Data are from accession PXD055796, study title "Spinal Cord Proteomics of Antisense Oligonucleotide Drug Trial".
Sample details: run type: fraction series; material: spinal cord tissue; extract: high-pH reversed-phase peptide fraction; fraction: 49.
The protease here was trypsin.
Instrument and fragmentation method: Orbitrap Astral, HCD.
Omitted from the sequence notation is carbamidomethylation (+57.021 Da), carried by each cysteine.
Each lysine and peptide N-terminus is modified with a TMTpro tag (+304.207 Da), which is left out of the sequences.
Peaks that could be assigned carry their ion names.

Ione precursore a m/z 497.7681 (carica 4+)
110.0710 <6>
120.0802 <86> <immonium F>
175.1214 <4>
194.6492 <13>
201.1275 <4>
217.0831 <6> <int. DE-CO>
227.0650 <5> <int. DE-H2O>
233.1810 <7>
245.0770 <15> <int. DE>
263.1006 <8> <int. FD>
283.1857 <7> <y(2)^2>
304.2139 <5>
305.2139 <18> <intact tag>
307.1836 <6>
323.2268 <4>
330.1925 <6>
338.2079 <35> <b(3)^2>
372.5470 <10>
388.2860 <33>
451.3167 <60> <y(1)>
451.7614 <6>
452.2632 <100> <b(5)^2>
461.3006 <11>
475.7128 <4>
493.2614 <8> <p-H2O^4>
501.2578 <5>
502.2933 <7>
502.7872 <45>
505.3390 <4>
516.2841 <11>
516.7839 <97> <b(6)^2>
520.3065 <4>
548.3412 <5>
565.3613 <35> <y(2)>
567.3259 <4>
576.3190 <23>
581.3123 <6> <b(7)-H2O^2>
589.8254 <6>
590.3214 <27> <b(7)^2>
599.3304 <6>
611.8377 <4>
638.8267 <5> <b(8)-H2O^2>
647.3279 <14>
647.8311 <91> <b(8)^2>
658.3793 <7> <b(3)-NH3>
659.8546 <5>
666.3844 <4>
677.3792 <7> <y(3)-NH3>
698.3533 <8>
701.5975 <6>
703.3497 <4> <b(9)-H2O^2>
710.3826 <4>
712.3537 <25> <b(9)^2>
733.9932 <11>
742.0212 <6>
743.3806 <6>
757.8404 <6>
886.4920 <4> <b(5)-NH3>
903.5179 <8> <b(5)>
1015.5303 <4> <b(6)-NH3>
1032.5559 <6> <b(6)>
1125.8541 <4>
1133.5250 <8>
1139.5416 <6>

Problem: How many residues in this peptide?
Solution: A total of 11 residues.

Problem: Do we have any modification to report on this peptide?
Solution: No, none.

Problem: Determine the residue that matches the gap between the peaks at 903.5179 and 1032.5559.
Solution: It works out to 129.0380, which fits glutamate (E) (residue mass 129.0426).

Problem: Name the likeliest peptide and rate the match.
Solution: {"RVDIDEFDENK": "99%"}

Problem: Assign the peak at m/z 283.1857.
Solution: The signal at m/z 283.1857 corresponds to y(2)^2, namely the last 2 residues (NK), charge 2+.

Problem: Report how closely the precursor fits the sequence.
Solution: The m/z calculates to 497.7700, so the error is -3.8 ppm.

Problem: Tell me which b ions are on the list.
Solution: b3, b5, b6, b7, b8 and b9.